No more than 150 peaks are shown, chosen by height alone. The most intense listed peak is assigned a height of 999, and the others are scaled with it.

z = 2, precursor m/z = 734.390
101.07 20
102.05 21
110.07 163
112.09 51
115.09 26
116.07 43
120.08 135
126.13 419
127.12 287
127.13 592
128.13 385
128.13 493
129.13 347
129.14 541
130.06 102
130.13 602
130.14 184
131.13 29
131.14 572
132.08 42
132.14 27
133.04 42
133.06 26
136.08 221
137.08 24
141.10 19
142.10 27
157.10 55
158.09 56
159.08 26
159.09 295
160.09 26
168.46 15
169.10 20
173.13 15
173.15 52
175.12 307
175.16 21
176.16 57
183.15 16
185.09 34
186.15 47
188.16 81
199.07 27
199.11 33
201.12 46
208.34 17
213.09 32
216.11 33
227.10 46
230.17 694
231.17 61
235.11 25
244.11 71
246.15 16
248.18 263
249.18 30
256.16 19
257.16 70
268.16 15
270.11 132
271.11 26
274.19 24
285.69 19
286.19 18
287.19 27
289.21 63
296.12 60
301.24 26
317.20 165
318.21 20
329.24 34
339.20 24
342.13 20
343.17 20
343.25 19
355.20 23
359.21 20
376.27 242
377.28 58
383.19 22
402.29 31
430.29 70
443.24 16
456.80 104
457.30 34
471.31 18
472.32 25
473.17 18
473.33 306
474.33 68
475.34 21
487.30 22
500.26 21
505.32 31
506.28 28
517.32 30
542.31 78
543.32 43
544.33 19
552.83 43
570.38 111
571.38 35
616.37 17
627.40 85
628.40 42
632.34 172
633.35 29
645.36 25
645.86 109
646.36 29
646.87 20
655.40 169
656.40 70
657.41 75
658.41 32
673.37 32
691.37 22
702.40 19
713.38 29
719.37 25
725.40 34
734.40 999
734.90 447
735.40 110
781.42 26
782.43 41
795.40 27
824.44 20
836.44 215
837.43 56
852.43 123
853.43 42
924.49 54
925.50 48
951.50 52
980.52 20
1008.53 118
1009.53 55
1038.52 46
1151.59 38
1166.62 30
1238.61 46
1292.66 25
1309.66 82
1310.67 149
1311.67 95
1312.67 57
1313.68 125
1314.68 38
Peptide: (tmt)-SLSDYGVGWVR
Confidence: 99%
Modifications: a TMT 6/10/11-plex tag on the N-terminus | Theoretical neutral mass: 1466.7721 Da | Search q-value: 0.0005 | Protein: Ig heavy chain variable region (A0A6B9SCR1) | Protein positions: 28-38 | Organism: Bos taurus | Cleavage: one end was not made by the enzyme | Stretches of unproven order: none
Ions assigned: 112.09 -> immonium R-NH3 | 126.13 -> tag reporter | 127.12 -> tag reporter | 127.13 -> tag reporter | 128.13 -> tag reporter | 128.13 -> tag reporter | 129.13 -> tag reporter | 129.14 -> tag reporter | 130.13 -> tag reporter | 130.14 -> tag reporter | 131.14 -> tag reporter | 132.14 -> tag reporter M+1 | 136.08 -> immonium Y | 137.08 -> immonium Y M+1 | 158.09 -> y1-NH3 | 159.09 -> immonium W | 160.09 -> immonium W M+1 | 175.12 -> y1 | 230.17 -> tag ion | 231.17 -> tag ion M+1 | 257.16 -> y2-NH3 | 274.19 -> y2 | 289.21 -> a1 | 317.20 -> b1 | 318.21 -> b1 M+1 | 402.29 -> a2 | 430.29 -> b2 | 443.24 -> y3-NH3 | 500.26 -> y4-NH3 | 517.32 -> b3 | 616.37 -> y5 | 632.34 -> b4 | 633.35 -> b4 M+1 | 673.37 -> y6 | 725.40 -> p-H2O++ | 795.40 -> b5 | 824.44 -> a6 | 836.44 -> y7 | 852.43 -> b6 | 853.43 -> b6 M+1 | 951.50 -> b7 | 1008.53 -> b8 | 1009.53 -> b8 M+1 | 1038.52 -> y9 | 1151.59 -> y10

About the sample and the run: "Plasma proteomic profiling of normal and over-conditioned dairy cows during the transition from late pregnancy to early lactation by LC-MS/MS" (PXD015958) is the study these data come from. Sample species: Bos taurus. Sample conditions: strain: Holstein; material: blood plasma. The digesting enzyme was trypsin. Mass spectrometer used: Q Exactive Plus.